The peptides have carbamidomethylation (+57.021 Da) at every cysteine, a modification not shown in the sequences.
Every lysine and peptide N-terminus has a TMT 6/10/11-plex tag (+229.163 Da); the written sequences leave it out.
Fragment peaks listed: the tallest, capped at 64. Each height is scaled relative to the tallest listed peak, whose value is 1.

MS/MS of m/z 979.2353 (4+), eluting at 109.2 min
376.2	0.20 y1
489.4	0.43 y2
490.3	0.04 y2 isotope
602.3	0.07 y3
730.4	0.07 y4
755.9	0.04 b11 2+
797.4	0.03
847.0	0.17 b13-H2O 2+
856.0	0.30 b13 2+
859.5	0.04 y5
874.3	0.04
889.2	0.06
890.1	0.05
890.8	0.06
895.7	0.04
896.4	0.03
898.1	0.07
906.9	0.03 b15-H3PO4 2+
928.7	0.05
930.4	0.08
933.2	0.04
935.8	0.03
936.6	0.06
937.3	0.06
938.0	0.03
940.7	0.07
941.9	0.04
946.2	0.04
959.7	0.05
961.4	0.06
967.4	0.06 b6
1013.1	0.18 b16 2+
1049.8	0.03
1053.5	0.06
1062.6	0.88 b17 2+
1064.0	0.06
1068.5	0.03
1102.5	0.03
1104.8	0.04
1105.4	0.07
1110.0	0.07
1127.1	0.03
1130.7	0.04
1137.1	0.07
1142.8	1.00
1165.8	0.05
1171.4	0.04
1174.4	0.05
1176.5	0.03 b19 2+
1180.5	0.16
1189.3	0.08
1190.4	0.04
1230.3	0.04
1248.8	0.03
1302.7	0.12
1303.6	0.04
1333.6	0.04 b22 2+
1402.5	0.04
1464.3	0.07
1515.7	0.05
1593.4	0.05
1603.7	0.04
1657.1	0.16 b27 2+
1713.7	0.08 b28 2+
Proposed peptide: RLS(+79.97)ATEPSDEDTVSLNVPMSNIMEEEQIIK (0.40); RLSATEPS(+79.97)DEDTVSLNVPMSNIMEEEQIIK (0.25); RLSAT(+79.97)EPSDEDTVSLNVPMSNIMEEEQIIK (0.25); RLSATEPSDEDT(+79.97)VSLNVPMSNIMEEEQIIK (0.05)
The peaks do not settle the modification site.
Species: Homo sapiens

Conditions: Sample: Homo sapiens. Sample conditions: strain: HEK293T; material: cells; extract: phosphopeptide enrichment (Fe-NTA); fraction: 5. The sample was digested using trypsin. How were the spectra acquired? On Orbitrap Fusion Lumos, using CID. MS2 resolution: low (0.5 m/z tolerance).